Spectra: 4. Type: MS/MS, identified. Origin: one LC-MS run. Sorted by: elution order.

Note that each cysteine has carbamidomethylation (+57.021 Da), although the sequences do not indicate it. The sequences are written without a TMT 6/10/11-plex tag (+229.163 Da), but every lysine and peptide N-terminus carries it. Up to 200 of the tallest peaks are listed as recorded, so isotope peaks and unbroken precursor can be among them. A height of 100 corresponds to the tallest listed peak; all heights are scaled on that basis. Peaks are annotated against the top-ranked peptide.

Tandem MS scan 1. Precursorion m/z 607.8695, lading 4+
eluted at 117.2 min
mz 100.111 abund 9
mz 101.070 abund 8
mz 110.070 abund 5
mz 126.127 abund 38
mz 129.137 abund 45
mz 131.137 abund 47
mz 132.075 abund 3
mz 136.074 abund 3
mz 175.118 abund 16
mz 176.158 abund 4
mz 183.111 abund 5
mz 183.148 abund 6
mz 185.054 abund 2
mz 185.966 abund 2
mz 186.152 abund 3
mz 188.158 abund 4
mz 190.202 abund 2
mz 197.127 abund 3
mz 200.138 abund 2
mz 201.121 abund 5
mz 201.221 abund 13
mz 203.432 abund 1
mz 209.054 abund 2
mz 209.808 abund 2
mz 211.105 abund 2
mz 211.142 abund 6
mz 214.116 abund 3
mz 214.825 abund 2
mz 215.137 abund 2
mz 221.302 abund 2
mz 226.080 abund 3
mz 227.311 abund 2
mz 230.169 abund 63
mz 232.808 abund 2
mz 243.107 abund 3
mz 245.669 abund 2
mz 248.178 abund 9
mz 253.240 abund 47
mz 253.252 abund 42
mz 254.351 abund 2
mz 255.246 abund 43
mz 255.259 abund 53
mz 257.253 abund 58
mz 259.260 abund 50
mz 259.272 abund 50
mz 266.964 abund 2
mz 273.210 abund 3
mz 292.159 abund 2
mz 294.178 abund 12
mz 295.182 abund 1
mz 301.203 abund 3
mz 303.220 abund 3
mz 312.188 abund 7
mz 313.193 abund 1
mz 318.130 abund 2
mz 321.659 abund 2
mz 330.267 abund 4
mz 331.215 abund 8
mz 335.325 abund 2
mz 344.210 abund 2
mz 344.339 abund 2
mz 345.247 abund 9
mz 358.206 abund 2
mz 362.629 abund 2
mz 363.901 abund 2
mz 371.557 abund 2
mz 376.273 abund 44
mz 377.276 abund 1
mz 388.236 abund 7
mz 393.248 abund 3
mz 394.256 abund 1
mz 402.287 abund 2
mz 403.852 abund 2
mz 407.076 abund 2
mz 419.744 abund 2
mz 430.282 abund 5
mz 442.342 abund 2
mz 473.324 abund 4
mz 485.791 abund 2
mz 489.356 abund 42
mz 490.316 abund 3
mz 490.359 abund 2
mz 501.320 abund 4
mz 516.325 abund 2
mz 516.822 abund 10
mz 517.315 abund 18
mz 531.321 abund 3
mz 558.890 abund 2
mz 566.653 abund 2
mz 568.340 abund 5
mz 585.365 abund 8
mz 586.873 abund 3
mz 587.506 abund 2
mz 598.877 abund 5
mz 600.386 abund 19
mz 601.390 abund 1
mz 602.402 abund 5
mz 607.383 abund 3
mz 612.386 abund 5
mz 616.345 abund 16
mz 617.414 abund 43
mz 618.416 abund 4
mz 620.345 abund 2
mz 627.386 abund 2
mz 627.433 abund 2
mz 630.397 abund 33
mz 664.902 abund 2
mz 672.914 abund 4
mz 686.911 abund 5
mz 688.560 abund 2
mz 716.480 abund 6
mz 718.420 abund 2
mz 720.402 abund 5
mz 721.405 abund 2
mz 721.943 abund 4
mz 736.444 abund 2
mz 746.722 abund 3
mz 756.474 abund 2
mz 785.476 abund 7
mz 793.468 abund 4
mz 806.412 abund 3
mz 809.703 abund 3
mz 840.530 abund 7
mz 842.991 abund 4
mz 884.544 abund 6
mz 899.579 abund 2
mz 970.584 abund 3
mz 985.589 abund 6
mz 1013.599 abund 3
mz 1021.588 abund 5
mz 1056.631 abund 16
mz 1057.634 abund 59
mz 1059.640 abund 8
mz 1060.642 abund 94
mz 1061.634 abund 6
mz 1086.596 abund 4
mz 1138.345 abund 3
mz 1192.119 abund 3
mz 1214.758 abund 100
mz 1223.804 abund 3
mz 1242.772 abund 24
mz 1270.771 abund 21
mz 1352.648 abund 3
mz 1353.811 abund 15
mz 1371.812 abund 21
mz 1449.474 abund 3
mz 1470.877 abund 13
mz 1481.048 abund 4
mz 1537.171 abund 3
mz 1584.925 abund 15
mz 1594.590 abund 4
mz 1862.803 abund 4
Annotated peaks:
  101.07 imm Q
  126.13 tag reporter
  129.14 tag reporter
  131.14 tag reporter
  230.17 cleaved tag
  273.21 a1
  294.18 internal-PLT-H2O
  295.18 internal-PLT-H2O M+1
  301.20 b1
  312.19 internal-PLT
  313.19 internal-PLT M+1
  376.27 y1
  377.28 y1 M+1
  388.24 b2
  473.32 a3
  489.36 y2
  490.36 y2 M+1
  501.32 b3
  600.39 y3-NH3
  601.39 y3-NH3 M+1
  616.35 b4
  617.41 y3
  618.42 y3 M+1
  716.48 y4
  1242.77 a8
  1270.77 b8
  1353.81 b9-H2O
  1371.81 b9
  1470.88 b10
  1584.93 b11
Putative peptide: ASLDSKPLTVNQVQLK
ID confidence: secure, 99%
Order taken from the database: S5-L8

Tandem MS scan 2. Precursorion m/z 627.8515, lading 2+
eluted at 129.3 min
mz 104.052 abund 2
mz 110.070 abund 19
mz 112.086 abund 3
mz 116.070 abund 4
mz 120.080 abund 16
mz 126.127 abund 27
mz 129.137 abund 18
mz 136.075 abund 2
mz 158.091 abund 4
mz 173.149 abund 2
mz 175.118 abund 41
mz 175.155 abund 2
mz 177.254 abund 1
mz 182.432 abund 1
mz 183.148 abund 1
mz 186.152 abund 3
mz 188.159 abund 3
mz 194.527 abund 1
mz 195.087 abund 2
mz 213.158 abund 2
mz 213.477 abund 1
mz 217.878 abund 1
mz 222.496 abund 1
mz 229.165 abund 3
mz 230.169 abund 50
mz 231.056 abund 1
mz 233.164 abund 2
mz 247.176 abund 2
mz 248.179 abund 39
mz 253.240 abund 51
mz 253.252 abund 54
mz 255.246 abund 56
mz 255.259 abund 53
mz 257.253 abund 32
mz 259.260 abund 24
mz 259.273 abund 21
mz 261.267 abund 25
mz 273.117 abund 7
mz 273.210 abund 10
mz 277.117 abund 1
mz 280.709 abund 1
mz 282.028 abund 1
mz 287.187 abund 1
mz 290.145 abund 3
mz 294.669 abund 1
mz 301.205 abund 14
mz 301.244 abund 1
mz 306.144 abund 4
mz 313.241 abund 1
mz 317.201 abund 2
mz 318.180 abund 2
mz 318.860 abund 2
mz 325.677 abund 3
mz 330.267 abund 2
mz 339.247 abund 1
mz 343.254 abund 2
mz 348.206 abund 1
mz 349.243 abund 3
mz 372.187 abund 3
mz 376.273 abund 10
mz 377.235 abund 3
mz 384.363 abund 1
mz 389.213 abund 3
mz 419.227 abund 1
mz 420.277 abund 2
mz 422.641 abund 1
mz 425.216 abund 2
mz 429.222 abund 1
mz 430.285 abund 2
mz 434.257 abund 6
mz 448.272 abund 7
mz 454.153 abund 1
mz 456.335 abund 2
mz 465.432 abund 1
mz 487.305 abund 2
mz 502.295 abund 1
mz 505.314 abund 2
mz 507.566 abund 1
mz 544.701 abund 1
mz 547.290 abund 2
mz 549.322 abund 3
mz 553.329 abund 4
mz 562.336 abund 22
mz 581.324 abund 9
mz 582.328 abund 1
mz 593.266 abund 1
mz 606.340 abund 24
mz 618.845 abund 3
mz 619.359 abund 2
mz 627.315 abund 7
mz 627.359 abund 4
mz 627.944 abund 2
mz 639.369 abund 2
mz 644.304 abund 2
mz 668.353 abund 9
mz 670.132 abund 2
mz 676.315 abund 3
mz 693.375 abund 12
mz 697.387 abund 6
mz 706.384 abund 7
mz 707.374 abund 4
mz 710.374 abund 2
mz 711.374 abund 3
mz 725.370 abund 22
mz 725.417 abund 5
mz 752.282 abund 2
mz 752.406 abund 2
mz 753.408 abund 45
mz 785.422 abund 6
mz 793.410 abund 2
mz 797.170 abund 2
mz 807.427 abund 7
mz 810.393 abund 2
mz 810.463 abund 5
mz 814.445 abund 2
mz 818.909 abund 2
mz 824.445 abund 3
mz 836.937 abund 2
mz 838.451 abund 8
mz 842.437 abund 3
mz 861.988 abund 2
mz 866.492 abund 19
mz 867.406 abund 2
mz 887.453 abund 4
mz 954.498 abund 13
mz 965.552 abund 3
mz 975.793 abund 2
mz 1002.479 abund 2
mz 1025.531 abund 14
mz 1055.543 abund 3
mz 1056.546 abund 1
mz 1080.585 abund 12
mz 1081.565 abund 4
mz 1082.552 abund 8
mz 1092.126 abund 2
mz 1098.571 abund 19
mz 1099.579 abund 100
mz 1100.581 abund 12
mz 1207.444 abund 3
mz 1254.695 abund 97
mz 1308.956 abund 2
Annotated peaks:
  112.09 imm R-NH3
  120.08 imm F
  126.13 tag reporter
  129.14 tag reporter
  158.09 y1-NH3
  175.12 y1
  230.17 cleaved tag
  273.12 y2-NH3
  273.21 a1
  290.15 y2
  301.21 b1
  306.14 internal-FTG
  318.18 internal-GFI
  372.19 y3-NH3
  389.21 y3
  419.23 internal-TGFI
  420.28 a2
  448.27 b2
  502.30 y4
  549.32 b3
  606.34 b4
  618.85 prec-H2O²⁺
  706.38 y6
  725.42 a5
  753.41 b5
  807.43 y7
  866.49 b6
  954.50 y8
  965.55 b7
  1080.59 b8
  1254.70 prec
Putative peptide: AFTGFIVDR
ID confidence: secure, 99%
Order taken from the database: none

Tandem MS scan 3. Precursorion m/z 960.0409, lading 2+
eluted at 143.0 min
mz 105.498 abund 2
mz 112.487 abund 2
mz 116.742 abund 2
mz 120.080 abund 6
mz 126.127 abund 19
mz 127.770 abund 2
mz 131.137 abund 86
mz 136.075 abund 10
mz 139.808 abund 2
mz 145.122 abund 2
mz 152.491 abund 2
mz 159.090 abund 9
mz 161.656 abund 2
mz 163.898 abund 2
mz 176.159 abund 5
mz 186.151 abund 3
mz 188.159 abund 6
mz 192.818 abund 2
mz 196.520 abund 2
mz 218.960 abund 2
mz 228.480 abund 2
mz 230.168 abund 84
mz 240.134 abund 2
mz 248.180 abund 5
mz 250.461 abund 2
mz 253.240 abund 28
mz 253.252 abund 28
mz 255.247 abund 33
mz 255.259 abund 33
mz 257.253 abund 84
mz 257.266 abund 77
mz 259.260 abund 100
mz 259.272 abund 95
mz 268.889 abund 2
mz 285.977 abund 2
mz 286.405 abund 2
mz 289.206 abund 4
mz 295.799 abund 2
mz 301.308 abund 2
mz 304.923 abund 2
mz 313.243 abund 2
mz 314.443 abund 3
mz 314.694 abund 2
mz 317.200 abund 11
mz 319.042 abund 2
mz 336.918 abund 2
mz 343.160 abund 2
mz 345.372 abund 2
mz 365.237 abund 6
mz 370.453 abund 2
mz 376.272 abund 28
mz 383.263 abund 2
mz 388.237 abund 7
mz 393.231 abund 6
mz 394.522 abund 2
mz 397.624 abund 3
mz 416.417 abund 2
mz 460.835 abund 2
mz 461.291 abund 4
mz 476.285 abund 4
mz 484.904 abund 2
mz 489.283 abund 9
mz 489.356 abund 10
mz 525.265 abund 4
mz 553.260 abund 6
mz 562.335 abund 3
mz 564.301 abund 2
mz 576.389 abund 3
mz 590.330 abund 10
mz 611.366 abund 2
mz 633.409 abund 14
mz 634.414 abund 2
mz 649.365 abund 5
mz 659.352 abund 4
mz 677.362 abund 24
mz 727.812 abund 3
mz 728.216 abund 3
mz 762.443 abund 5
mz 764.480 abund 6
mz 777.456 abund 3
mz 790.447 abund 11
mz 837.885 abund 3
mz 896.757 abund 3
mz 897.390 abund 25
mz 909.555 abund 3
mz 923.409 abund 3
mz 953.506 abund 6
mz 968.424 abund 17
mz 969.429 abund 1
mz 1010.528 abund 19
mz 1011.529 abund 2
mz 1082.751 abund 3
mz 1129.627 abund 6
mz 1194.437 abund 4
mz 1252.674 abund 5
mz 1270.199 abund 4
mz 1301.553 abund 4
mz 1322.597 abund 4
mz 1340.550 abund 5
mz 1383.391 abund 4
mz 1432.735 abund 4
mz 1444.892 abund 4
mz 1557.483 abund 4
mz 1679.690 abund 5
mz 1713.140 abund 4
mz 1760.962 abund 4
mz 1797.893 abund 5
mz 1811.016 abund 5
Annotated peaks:
  126.13 tag reporter
  131.14 tag reporter
  136.08 imm Y
  230.17 cleaved tag
  289.21 a1
  317.20 b1
  376.27 y1
  388.24 b2
  461.29 a3
  489.28 b3
  489.36 y2
  562.34 a4
  576.39 y3
  590.33 b4
  633.41 y4
  634.41 y4 M+1
  649.37 a5
  659.35 b5-H2O
  677.36 b5
  790.45 b6
  909.56 y6
  953.51 b7
  1010.53 b8
  1011.53 b8 M+1
  1129.63 y8
Putative peptide: SATTSIYGYIGSIK
ID confidence: secure, 99%
Order taken from the database: Y9-I10

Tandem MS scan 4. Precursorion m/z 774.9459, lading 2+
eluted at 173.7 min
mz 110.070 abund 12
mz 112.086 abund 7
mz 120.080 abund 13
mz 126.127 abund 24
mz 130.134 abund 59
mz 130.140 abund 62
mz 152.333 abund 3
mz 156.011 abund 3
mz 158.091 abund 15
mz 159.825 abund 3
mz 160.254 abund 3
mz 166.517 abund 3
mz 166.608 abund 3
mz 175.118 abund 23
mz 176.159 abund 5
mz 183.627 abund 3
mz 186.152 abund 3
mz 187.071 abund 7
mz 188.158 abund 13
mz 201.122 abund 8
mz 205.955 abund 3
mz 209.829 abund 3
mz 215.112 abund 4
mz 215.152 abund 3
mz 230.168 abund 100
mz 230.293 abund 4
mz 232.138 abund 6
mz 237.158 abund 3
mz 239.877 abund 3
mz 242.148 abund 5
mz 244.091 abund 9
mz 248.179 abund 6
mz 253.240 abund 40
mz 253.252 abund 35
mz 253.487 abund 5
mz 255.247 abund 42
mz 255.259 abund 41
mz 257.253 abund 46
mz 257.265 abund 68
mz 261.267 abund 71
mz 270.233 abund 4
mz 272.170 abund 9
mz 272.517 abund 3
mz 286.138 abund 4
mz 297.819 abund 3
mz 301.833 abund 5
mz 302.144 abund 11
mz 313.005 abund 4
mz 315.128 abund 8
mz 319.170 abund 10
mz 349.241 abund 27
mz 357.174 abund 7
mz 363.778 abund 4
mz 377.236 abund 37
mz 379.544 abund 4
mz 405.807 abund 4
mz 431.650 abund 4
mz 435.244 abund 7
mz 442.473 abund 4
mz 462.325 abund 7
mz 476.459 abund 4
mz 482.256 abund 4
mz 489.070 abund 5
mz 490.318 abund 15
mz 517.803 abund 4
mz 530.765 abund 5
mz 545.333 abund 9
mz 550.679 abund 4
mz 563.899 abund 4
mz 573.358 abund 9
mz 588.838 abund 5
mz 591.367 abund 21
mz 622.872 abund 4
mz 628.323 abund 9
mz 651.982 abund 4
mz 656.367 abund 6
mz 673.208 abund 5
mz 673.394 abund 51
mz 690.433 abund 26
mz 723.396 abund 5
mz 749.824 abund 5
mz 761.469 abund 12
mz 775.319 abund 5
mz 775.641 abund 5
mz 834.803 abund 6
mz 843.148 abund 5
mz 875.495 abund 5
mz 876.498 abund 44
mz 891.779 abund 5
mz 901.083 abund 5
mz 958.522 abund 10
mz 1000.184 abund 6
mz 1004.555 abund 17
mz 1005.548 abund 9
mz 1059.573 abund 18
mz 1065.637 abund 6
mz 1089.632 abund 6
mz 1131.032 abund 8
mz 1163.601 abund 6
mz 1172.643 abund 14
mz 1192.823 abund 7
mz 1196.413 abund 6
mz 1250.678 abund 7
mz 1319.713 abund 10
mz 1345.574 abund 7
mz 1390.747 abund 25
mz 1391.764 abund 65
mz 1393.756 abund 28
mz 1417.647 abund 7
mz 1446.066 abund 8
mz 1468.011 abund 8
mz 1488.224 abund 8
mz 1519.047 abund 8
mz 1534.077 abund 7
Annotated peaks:
  112.09 imm R-NH3
  120.08 imm F
  126.13 tag reporter
  130.13 tag reporter
  130.14 tag reporter
  158.09 y1-NH3
  175.12 y1
  215.11 y2-NH3
  230.17 cleaved tag
  232.14 y2
  286.14 internal-VAD
  302.14 y3-NH3
  315.13 internal-ADQ
  319.17 y3
  349.24 a1
  357.17 internal-DQL
  377.24 b1
  462.33 a2
  490.32 b2
  545.33 y5
  573.36 b3-H2O
  591.37 b3
  656.37 y6-NH3
  673.39 y6
  690.43 b4
  761.47 b5
  876.50 b6
  958.52 y9
  1004.56 b7
  1059.57 y10
Putative peptide: FLTVADQLLSGR
ID confidence: secure, 99%
Order taken from the database: none

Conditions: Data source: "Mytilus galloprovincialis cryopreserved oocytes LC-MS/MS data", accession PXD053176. The sample analysed here came from Mytilus galloprovincialis. Sample details: material: oocytes; multiplexed conditions: seawater control, DMSO 1.5 M, ethylene glycol 1.5 M, each cryoprotectant with flash freezing or monitored slow freezing; fraction: 7. The proteins had been digested by trypsin. The mass spectrometer used for acquisition was LTQ Orbitrap Elite.